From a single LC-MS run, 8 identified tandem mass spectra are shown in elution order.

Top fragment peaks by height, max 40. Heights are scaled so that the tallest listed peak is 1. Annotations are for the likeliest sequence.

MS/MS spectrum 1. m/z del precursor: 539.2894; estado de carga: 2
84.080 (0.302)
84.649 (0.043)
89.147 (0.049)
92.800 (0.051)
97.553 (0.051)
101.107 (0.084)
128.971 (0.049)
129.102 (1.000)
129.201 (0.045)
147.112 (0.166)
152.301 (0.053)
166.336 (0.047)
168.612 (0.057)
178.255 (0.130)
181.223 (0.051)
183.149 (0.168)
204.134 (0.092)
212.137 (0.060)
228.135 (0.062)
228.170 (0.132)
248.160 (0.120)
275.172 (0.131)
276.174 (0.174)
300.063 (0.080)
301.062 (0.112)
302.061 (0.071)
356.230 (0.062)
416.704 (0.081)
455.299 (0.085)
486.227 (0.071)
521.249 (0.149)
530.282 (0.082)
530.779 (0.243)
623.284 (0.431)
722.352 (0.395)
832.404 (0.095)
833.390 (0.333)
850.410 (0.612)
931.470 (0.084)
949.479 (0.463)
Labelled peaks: 147.112 y1, 248.160 y2, 623.284 y5, 722.352 y6, 850.410 y7, 949.479 y8, 228.170 b2, 356.230 b3, 455.299 b4, 931.470 b8, 129.102 y1-18, 832.404 y7-18, 833.390 y7-17, 416.704 y7-18(2+), 101.107 a1, 530.282 precursor-18(2+), 530.779 precursor-17(2+), 228.135 internal-VQ, 84.080 Imm-K-17
Putative peptide: KVQVSC[+71.0371]NTK, probability 90%
Neutral mass: 1076.564 Da

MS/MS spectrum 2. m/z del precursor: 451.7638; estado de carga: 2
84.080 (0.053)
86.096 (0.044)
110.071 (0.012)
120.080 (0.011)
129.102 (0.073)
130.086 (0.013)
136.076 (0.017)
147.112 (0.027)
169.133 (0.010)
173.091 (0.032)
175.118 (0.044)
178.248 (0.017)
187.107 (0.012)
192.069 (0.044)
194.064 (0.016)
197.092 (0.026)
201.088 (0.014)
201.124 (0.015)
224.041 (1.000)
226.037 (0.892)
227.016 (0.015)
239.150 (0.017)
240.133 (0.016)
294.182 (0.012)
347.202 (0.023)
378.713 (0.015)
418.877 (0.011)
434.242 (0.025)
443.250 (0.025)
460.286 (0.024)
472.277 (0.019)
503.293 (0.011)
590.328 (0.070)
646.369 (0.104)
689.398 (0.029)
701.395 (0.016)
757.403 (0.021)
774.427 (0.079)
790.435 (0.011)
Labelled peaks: 175.118 y1, 347.202 y3, 460.286 y4, 646.369 y5, 774.427 y6, 757.403 y6-17, 378.713 y6-18(2+), 239.150 b2-18, 240.133 b2-17, 443.250 precursor-17(2+), 84.080 Imm-K-17, 86.096 Imm-L/I
Putative peptide: KQWLTAR, probability 90%
Mods: none
Formula: C41H67N13O10
Neutral mass: 901.513 Da
Order not shown by the fragments: T5-A6

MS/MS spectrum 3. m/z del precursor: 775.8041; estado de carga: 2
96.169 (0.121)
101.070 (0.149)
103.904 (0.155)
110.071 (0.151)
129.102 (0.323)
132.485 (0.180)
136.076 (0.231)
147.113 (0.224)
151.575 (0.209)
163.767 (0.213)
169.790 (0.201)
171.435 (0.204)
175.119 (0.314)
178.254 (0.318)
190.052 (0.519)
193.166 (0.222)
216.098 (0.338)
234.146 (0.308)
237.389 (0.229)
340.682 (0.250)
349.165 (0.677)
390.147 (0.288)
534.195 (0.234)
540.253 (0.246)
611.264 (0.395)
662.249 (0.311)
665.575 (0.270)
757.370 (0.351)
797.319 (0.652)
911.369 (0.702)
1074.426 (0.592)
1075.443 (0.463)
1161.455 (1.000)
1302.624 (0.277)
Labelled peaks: 175.119 y1, 349.165 y2, 611.264 y4, 797.319 y6, 911.369 y7, 1074.426 y8, 1161.455 y9, 390.147 b3, 216.098 internal-SQ, 101.070 Imm-Q, 136.076 Imm-Y
Putative peptide: C[+71.0371]SQSYNGEFDC[+71.0371]R, probability 90%
Neutral mass: 1549.594 Da

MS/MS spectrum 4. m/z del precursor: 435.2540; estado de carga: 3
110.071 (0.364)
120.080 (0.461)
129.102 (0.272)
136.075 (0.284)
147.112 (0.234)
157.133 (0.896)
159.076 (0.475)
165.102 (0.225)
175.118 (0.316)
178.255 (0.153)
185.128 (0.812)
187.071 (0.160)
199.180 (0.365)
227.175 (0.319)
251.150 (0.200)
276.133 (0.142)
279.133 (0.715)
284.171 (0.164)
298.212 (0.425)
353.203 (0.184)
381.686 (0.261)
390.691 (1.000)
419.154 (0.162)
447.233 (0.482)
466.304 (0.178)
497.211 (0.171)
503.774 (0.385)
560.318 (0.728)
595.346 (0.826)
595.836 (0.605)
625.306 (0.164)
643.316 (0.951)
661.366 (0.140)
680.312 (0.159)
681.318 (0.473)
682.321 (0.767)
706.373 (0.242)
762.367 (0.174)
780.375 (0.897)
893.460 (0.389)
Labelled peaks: 147.112 y1, 284.171 y2, 643.316 y6, 780.375 y7, 390.691 y7(2+), 893.460 y8, 447.233 y8(2+), 503.774 y9(2+), 560.318 y10(2+), 595.836 y11(2+), 185.128 b2, 298.212 b3, 129.102 y1-18, 625.306 y6-18, 762.367 y7-18, 381.686 y7-18(2+), 157.133 a2, 199.180 internal-LL-28, 227.175 internal-LL, 251.150 internal-LH, 110.071 Imm-H
Putative peptide: LALLLHGSQSHK, probability 99%
Mods: none
Formula: C58H98N18O16
Neutral mass: 1302.740 Da
Order not shown by the fragments: G7-S10

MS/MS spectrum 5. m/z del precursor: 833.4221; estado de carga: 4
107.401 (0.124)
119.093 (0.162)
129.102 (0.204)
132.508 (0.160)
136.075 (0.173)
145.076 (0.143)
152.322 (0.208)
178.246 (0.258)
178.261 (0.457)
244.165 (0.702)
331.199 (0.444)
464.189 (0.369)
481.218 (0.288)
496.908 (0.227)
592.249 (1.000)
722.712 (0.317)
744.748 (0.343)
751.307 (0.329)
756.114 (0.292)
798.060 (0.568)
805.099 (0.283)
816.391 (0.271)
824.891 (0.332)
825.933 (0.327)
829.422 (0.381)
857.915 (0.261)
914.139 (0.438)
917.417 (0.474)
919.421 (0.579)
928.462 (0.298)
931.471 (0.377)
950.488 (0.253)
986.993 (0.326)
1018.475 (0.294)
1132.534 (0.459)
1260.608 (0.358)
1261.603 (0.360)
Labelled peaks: 244.165 y2, 331.199 y3, 919.421 y8, 1132.534 y10, 950.488 y17(2+), 464.189 b4, 592.249 b5, 129.102 y1-18, 857.915 b15-18(2+), 481.218 internal-QSHQ
Putative peptide: [-17.0265]-QQSHQPQVLHHQTSLKPIQNVDEGC[+71.0371]ISPK, probability 90%
Neutral mass: 3329.659 Da

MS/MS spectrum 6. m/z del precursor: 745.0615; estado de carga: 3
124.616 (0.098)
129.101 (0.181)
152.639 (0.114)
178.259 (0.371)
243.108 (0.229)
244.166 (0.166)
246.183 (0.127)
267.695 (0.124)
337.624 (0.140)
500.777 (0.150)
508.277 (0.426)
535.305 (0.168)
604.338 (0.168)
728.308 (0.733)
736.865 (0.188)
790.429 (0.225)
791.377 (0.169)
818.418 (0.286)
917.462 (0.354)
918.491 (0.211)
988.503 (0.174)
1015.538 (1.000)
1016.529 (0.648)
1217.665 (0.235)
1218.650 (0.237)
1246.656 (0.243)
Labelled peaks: 246.183 y2, 604.338 y6, 790.429 y8, 918.491 y9, 1015.538 y10, 508.277 y10(2+), 818.418 b8, 917.462 b9, 1016.529 b10, 1218.650 b12, 129.101 y1-18
Putative peptide: YSKPDGGIVVTTPQSVATADVK, probability 90%
Mods: none
Formula: C98H161N25O34
Neutral mass: 2232.163 Da
Order not shown by the fragments: Y1-I8, S15-V16, A17-D20, V21-K22

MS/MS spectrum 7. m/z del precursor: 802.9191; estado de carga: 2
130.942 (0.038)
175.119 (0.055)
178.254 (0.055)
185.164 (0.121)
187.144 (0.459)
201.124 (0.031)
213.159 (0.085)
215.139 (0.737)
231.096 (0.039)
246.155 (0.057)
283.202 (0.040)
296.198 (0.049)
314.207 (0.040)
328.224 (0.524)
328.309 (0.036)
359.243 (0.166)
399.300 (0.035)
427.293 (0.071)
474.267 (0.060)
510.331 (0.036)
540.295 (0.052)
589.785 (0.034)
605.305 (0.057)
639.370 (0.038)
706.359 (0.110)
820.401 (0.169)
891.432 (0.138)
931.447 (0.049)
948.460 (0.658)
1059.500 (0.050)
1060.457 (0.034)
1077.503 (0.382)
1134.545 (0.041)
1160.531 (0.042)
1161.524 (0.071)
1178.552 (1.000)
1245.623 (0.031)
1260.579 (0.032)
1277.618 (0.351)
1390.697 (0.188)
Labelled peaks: 175.119 y1, 246.155 y2, 359.243 y3, 474.267 y4, 605.305 y5, 706.359 y6, 820.401 y7, 891.432 y8, 948.460 y9, 1077.503 y10, 1178.552 y11, 589.785 y11(2+), 1277.618 y12, 1390.697 y13, 215.139 b2, 328.224 b3, 427.293 b4, 931.447 y9-17, 1059.500 y10-18, 1060.457 y10-17, 1160.531 y11-18, 1161.524 y11-17, 1260.579 y12-17, 510.331 b5-18, 639.370 b6-18, 187.144 a2, 399.300 a4, 185.164 internal-LV-28, 201.124 internal-VT, 213.159 internal-LV, 231.096 internal-TE, 296.198 internal-LVT-18, 314.207 internal-LVT
Putative peptide: TILVTEGANTMDIAR, probability 99%
Mods: none
Formula: C67H117N19O24S
Neutral mass: 1603.824 Da
Order not shown by the fragments: T1-I2

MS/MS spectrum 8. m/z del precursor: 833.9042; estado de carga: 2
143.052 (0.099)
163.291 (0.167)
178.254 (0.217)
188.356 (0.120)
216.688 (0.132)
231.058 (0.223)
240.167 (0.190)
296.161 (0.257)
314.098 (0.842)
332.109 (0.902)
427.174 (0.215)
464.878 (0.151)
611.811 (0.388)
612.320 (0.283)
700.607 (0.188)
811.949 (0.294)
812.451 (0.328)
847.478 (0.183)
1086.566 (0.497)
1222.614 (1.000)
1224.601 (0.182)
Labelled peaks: 847.478 y7, 1222.614 y10, 611.811 y10(2+), 231.058 b2, 332.109 b3, 314.098 b3-18
Putative peptide: DDTLPDYC[+71.0371]TAIQLK, probability 90%
Neutral mass: 1665.794 Da

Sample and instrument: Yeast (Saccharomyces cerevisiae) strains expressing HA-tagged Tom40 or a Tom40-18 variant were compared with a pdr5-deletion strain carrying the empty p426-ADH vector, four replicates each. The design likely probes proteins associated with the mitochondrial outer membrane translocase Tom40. Experimental condition: organism: Saccharomyces cerevisiae. The digestion used trypsin. Method used for fragmentation: HCD.